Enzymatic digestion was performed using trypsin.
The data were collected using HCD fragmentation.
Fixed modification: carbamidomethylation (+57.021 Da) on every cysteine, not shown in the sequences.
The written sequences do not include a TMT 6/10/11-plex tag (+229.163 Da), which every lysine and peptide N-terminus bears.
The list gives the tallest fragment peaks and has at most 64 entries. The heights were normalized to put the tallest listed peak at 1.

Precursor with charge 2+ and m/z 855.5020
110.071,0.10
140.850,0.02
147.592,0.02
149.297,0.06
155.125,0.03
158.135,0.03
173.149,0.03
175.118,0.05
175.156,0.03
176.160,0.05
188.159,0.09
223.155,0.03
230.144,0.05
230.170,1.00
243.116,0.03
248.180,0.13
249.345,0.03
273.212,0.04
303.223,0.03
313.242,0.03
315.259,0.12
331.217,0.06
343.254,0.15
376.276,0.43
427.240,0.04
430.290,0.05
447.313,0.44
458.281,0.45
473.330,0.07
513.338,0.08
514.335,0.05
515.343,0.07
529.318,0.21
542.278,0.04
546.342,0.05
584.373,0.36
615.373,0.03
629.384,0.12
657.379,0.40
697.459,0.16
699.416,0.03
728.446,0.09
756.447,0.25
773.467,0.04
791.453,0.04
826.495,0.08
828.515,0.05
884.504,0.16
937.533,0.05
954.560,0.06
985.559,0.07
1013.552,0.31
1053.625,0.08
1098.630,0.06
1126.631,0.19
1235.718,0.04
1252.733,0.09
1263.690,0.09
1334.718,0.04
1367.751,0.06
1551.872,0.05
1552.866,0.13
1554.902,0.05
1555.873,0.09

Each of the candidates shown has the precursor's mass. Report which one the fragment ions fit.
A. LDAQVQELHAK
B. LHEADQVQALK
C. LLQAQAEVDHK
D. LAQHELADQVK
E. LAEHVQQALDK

Option: A; peptide: LDAQVQELHAK.

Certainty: 99%
What each peak is:
cleaved tag	230.170
b2	458.281
y2	447.313
y1	376.276
b4	657.379
y3	584.373
b7	1013.552
b5	756.447
b3	529.318
b8	1126.631
y4	697.459
b6	884.504
b1	343.254
a1	315.259
a4	629.384
imm(H)	110.071
y9	1252.733
a5	728.446
b9	1263.690
y5	826.495
y7	1053.625
a7	985.559
y6	954.560
y10	1367.751
a8	1098.630
a2	430.290
y6-NH3	937.533
b10	1334.718